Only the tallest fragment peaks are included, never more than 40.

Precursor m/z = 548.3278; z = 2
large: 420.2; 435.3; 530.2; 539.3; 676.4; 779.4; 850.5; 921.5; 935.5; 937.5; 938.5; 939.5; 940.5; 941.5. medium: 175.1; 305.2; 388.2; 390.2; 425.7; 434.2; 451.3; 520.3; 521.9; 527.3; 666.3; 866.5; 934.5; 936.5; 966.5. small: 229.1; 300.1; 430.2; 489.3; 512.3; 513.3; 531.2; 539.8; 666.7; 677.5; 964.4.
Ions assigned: y1 at 175.1; y2-NH3 at 229.1; y3-NH3 at 300.1; b1 at 420.2; y4 at 430.2; y5-NH3 at 512.3; b3 at 666.3; y6 at 676.4; y6 M+1 at 677.5; b4 at 779.4; b5 at 850.5; b6 at 921.5
Assignment: [TMTpro]-DFVLAAR - 0.99
Molecular formula: C44[13C]7H83N11[15N]2O13
Calculated monoisotopic mass: 1094.6409 Da
Explained intensity: 33%
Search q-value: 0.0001
Precursor neutral mass: 1094.641 Da

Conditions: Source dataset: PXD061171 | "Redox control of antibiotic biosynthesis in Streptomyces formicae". Organism: Streptomyces formicae. The sample: material: whole-cell biomass; medium: SFM agar; time: 5 days growth. The proteins underwent trypsin digestion. Spectra were acquired by CID fragmentation; the instrument was Orbitrap Eclipse. Fragment masses are of low resolution, good to about 0.5 m/z.